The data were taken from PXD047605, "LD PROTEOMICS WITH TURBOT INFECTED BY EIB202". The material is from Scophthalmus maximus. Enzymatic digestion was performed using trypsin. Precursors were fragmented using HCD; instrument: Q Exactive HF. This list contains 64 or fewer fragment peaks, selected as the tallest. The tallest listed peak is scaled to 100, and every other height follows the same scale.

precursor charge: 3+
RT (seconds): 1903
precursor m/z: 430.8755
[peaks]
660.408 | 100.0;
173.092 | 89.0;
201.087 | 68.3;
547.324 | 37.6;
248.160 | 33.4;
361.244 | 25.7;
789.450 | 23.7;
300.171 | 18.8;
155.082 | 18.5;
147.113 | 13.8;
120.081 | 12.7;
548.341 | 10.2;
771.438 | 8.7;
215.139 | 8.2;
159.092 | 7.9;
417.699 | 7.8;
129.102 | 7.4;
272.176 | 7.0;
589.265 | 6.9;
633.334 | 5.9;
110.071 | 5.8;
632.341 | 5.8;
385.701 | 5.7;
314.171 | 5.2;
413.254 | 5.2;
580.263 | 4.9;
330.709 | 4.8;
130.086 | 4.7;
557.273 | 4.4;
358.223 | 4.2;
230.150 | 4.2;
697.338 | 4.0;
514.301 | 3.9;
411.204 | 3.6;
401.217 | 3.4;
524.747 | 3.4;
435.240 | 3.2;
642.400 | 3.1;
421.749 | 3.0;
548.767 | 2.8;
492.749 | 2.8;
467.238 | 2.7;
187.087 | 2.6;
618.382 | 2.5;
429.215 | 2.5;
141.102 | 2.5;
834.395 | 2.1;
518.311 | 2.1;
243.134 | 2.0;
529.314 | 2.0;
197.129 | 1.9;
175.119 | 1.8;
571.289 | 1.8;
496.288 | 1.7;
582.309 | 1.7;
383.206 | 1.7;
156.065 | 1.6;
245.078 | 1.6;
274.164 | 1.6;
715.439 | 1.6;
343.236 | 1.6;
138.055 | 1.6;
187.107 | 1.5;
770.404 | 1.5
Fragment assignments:
| m/z | ion |
|---|---|
| 175.119 | y_1 |
| 435.240 | y_3 |
| 582.309 | y_4 |
| 697.338 | y_5 |
| 834.395 | y_6 |
| 417.699 | y_6^2 |
| 467.238 | y_7^2 |
| 524.747 | y_8^2 |
| 589.265 | y_9^2 |
| 243.134 | b_2 |
| 518.311 | y_4-CH4SO |
| 633.334 | y_5-CH4SO |
| 385.701 | y_6-CH4SO^2 |
| 492.749 | y_8-CH4SO^2 |
| 557.273 | y_9-CH4SO^2 |
| 580.263 | y_9-H2O^2 |
| 215.139 | a_2 |
| 110.071 | H immonium |
| 120.081 | F immonium |
Sequences that fit:
1. LEDVHDFLM(ox)R (strong, 90%)
Modifications: oxidation on M9 | Chemical formula: C56H87N15O18S | Bonds covered: 8 of 9 | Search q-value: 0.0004 | Residues the ladder does not order: L8-M9
Apparently also in the isolation window: AELWLTK [z=2] - y_1 147.113, b_2 201.087, y_2 248.160, b_3 314.171, y_3 361.244, y_4 547.324, y_5 660.408, y_6 789.450